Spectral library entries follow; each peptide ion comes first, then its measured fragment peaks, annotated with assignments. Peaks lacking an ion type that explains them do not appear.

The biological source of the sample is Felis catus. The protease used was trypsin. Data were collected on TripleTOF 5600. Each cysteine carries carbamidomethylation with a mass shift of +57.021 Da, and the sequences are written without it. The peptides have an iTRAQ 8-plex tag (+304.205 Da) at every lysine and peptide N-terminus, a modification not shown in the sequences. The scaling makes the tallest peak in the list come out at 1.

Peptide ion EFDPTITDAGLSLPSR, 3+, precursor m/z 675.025
158.090  0.14 <y1-NH3>
175.119  0.31 <y1>
245.125  0.10 <y2-NH3>
342.179  0.36 <y3-NH3>
359.203  0.32 <y3>
434.252  0.17 <b1>
472.292  0.30 <y4>
559.330  0.38 <y5>
672.397  0.24 <y6>
696.351  1.00 <b3>
729.423  0.54 <y7>
800.473  0.17 <y8>
866.451  0.19 <a5>
876.433  0.43 <b5-H2O>
894.445  0.36 <b5>
915.480  0.20 <y9>
1016.551  0.26 <y10>
1129.626  0.09 <y11>
Match probability: 99%

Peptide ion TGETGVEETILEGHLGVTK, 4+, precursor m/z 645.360
110.071  0.39 <Imm-H>
167.092  0.20 <internal GH-CO>
195.085  0.29 <internal GH>
213.087  0.18 <internal ET-H2O>
229.118  0.07 <internal VE>
231.097  0.17 <internal ET>
241.082  0.11 <internal EE-H2O>
251.150  0.13 <internal HL>
259.093  0.16 <internal EE>
305.213  0.24 <intact tag>
308.168  0.09 <internal GHL>
406.257  0.42 <b1>
445.271  0.08 <b2-H2O>
451.316  0.44 <y1>
463.277  0.41 <b2>
552.364  0.52 <y2>
564.328  0.26 <a3>
592.323  0.56 <b3>
651.424  0.13 <y3>
665.372  0.10 <a4>
675.359  0.08 <b4-H2O>
693.365  0.18 <b4>
708.448  0.73 <y4>
732.374  0.24 <b5-H2O>
750.397  1.00 <b5>
821.458  0.19 <a6>
821.532  0.18 <y5>
831.456  0.08 <b6-H2O>
849.466  0.36 <b6>
958.609  0.08 <y6>
978.494  0.27 <b7>
1015.623  0.16 <y7>
1107.539  0.12 <b8>
1190.596  0.17 <b9-H2O>
1257.749  0.14 <y9>
1370.804  0.07 <y10>
Match probability: 99%

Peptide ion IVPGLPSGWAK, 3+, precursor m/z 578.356
159.090  0.28 <Imm-W>
305.217  0.25 <intact tag>
390.301  0.28 <a1>
418.305  0.90 <b1>
451.317  1.00 <y1>
517.373  0.44 <b2>
522.362  0.22 <y2>
572.351  0.08 <p-H2O 3+>
671.457  0.26 <b4>
784.534  0.16 <b5>
852.506  0.24 <y5>
949.554  0.25 <y6>
Match probability: 99%

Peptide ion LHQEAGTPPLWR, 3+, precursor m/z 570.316
110.072  0.77 <Imm-H>
158.092  0.16 <y1-NH3>
159.089  0.17 <Imm-W>
175.117  0.29 <y1>
344.176  0.10 <y2-NH3>
390.299  0.27 <a1>
418.293  1.00 <b1>
474.287  0.09 <y3>
494.278  0.12 <internal PPLW>
512.280  0.16 <b7-H2O 2+>
527.365  0.20 <a2>
651.362  0.17 <y5-NH3>
668.388  0.33 <y5>
683.416  0.29 <b3>
808.440  0.16 <y7-H2O>
812.445  0.17 <b4>
826.469  0.17 <y7>
897.501  0.44 <y8>
1026.550  0.30 <y9>
1137.572  0.10 <y10-NH3>
Match probability: 99%

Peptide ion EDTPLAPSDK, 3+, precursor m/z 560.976
300.119  0.07 <internal PSD>
305.215  0.14 <intact tag>
434.255  0.44 <b1>
451.319  0.38 <y1>
531.279  0.07 <b2-H2O>
549.278  1.00 <b2>
632.316  0.38 <b3-H2O>
650.340  0.72 <b3>
653.369  0.57 <y3>
732.420  0.06 <y4-H2O>
747.381  0.11 <b4>
750.431  0.27 <y4>
821.469  0.10 <y5>
832.473  0.19 <a5>
842.458  0.07 <b5-H2O>
860.468  0.33 <b5>
931.494  0.24 <b6>
Match probability: 99%